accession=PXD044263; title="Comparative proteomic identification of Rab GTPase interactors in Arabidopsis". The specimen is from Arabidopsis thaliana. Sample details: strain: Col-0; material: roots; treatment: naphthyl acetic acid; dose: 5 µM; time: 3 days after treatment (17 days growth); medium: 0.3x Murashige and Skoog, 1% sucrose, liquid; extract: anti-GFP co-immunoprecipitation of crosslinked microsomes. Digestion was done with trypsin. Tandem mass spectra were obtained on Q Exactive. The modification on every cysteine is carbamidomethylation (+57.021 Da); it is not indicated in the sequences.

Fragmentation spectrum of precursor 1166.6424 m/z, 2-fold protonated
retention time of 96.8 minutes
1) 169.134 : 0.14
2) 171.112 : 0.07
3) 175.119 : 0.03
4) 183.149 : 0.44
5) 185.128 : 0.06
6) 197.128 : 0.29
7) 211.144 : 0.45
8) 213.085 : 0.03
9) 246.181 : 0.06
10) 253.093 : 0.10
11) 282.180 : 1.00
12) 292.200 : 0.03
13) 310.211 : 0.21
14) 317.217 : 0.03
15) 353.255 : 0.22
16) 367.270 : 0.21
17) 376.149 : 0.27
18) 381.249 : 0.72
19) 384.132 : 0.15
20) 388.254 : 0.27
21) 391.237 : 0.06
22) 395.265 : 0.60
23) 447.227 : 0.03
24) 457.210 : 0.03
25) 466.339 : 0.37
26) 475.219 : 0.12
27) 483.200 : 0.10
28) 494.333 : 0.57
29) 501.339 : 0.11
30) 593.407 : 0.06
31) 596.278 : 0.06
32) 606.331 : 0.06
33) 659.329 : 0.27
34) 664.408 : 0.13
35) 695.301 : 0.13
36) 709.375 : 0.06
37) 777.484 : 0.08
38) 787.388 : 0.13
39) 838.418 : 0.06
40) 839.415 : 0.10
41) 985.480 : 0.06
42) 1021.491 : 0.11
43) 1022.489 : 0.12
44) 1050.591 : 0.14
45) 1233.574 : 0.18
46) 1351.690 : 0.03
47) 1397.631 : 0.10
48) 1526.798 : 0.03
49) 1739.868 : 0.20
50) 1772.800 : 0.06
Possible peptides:
* VPIALVGENGNFASWLYIAAVK | high
Modified residues: none
Calculated mass: 2331.2627 Da
Error: +3.2 ppm
Measured neutral mass: 2331.270 Da
Matched peaks: y2 at 246.181, y3 at 317.217, y4 at 388.254, y5 at 501.339, y7 at 777.484, y9 at 1050.591, y16 at 1739.868, b2 at 197.128, b3 at 310.211, b4 at 381.249, b5 at 494.333, b3-H2O at 292.200, b14-H2O at 1351.690, a2 at 169.134, a4 at 353.255, a5 at 466.339, int PIA at 282.180, int PIAL at 395.265